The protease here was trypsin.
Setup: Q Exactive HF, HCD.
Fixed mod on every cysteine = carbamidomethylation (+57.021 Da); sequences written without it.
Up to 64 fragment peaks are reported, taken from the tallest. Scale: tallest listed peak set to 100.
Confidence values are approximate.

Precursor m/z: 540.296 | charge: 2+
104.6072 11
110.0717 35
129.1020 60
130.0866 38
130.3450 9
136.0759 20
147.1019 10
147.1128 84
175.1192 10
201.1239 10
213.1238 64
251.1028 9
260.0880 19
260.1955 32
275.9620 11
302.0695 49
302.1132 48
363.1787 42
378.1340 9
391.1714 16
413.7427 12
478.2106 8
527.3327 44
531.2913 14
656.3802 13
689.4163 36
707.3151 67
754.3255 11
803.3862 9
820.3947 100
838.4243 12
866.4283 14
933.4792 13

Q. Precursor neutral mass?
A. Subtract 1.00728 from the m/z and multiply the result by 2: 1078.577 Da.

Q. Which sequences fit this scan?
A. [Gln->pyro-Glu]-QAAHSTQLIK - very high

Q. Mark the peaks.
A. 147.1128 y1, 260.1955 y2, 689.4163 y6, 413.7427 y7^2+, 391.1714 b4, 478.2106 b5, 707.3151 b7, 820.3947 b8, 933.4792 b9, 129.1020 y1-H2O, 130.0866 y1-NH3, 363.1787 a4, 531.2913 parent-H2O^2+, 110.0717 imm(H)